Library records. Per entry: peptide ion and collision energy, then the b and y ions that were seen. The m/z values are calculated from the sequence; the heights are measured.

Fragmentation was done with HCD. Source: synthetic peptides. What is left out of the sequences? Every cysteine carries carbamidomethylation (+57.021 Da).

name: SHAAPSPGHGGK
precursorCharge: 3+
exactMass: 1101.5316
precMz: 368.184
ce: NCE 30
peaks:
- [147.113, 4, "y1"]
- [199.611, 14, "y4++"]
- [225.098, 67, "b2"]
- [232.616, 11, "b5++"]
- [261.156, 23, "y3"]
- [276.648, 48, "y6++"]
- [296.135, 42, "b3"]
- [367.172, 100, "b4"]
- [368.690, 36, "y8++"]
- [398.215, 21, "y4"]
- [455.236, 35, "y5"]
- [464.225, 8, "b5"]
- [551.257, 16, "b6"]
- [552.289, 85, "y6"]
- [639.321, 18, "y7"]
- [705.331, 3, "b8"]
- [736.374, 11, "y8"]

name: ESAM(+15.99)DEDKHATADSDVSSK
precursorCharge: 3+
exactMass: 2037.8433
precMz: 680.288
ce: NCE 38
peaks:
- [147.113, 66, "y1"]
- [217.082, 48, "b2"]
- [234.145, 71, "y2"]
- [321.177, 100, "y3"]
- [420.245, 74, "y4"]
- [559.260, 46, "y11++"]
- [622.304, 36, "y6"]
- [623.307, 40, "y12++"]
- [680.821, 40, "y13++"]
- [745.342, 57, "y14++"]
- [808.368, 46, "y8"]
- [909.416, 68, "y9"]
- [980.453, 76, "y10"]

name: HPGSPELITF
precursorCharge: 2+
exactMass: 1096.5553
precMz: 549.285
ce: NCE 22
peaks:
- [166.086, 100, "y1"]
- [235.119, 2, "b2"]
- [267.134, 65, "y2"]
- [359.680, 7, "b7++"]
- [380.218, 3, "y3"]
- [416.222, 12, "b8++"]
- [466.745, 30, "b9++"]
- [605.268, 3, "b6"]
- [718.352, 26, "b7"]
- [831.436, 74, "b8"]
- [932.484, 73, "b9"]

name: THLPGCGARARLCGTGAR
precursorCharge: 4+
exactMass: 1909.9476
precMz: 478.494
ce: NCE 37
peaks:
- [175.119, 9, "y1"]
- [239.114, 41, "b2"]
- [303.178, 1, "y3"]
- [352.198, 12, "b3"]
- [415.891, 1, "y12+++"]
- [461.247, 4, "y5"]
- [481.253, 3, "y9++"]
- [484.243, 1, "b13+++"]
- [488.242, 2, "y14+++"]
- [520.593, 100, "y15+++"]
- [558.288, 41, "y16+++"]
- [559.304, 3, "y10++"]
- [621.277, 3, "y6"]
- [703.349, 2, "y13++"]
- [731.859, 3, "y14++"]
- [734.361, 3, "y7"]
- [780.386, 1, "y15++"]

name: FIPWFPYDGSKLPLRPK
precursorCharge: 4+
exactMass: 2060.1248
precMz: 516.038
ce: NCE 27
peaks:
- [147.113, 1, "y1"]
- [244.166, 1, "y2"]
- [261.160, 14, "b2"]
- [305.705, 2, "y5++"]
- [332.550, 4, "y9+++"]
- [362.247, 2, "y6++"]
- [370.893, 1, "y10+++"]
- [400.267, 1, "y3"]
- [426.295, 1, "y7++"]
- [457.598, 6, "y12+++"]
- [469.811, 1, "y8++"]
- [498.322, 9, "y9++"]
- [506.621, 9, "y13+++"]
- [513.351, 1, "y4"]
- [544.292, 1, "b4"]
- [555.835, 16, "y10++"]
- [568.647, 1, "y14+++"]
- [600.998, 100, "y15+++"]
- [610.404, 19, "y5"]
- [637.367, 5, "y11++"]
- [638.693, 1, "y16+++"]
- [685.893, 37, "y12++"]
- [723.488, 4, "y6"]
- [759.427, 36, "y13++"]
- [788.413, 1, "b6"]
- [851.583, 1, "y7"]
- [852.467, 9, "y14++"]
- [995.636, 1, "y9"]

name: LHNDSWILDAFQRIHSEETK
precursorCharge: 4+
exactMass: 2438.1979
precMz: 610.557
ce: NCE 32
peaks:
- [147.113, 14, "y1"]
- [248.160, 19, "y2"]
- [251.150, 18, "b2"]
- [365.193, 2, "b3"]
- [377.169, 8, "b6++"]
- [433.711, 2, "b7++"]
- [449.233, 5, "y11+++"]
- [480.220, 7, "b4"]
- [487.576, 3, "y12+++"]
- [500.265, 3, "y8++"]
- [506.246, 4, "y4"]
- [525.271, 10, "y13+++"]
- [562.965, 2, "y14+++"]
- [564.294, 7, "y9++"]
- [567.252, 19, "b5"]
- [593.278, 14, "y5"]
- [616.316, 2, "b15+++"]
- [637.828, 20, "y10++"]
- [673.347, 47, "y11++"]
- [692.345, 3, "y17+++"]
- [730.337, 9, "y6"]
- [730.860, 100, "y12++"]
- [731.355, 77, "b18+++"]
- [753.331, 55, "b6"]
- [787.402, 90, "y13++"]
- [843.421, 4, "y7"]
- [843.944, 15, "y14++"]
- [866.416, 23, "b7"]
- [979.500, 3, "b8"]
- [999.522, 2, "y8"]